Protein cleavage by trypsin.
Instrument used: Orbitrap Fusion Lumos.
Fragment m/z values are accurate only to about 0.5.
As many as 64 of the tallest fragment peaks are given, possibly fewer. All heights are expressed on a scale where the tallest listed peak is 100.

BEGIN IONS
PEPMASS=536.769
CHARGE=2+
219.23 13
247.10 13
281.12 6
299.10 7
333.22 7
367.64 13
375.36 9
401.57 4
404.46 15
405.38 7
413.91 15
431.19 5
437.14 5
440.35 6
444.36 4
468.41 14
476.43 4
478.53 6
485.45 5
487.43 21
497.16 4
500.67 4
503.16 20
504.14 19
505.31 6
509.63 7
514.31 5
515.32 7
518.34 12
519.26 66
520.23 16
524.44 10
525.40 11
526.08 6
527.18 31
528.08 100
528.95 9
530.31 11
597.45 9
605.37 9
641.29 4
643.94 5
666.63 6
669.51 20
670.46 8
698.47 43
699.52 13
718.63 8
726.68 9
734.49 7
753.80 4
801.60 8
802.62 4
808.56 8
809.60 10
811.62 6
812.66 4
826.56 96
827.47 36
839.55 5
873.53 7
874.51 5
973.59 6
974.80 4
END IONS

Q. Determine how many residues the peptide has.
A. Residue count: 9.

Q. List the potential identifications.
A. VFQTEYASK, probability 99%

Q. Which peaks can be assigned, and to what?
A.
- y4, 468.41
- y5, 597.45
- y6, 698.47
- y7, 826.56
- y7^2, 413.91
- y8, 973.59
- y8^2, 487.43
- b3, 375.36
- b4, 476.43
- b5, 605.37
- b7, 839.55
- y7-H2O, 808.56
- a2, 219.23
- precursor-H2O^2, 528.08
- y6 13C, 699.52
- y7 13C, 827.47

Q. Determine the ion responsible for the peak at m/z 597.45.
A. m/z 597.45 is labelled y5, which refers to the last 5 residues (EYASK), charge 1+.

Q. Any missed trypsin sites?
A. None present.

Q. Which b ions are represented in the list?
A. b3, b4, b5 and b7.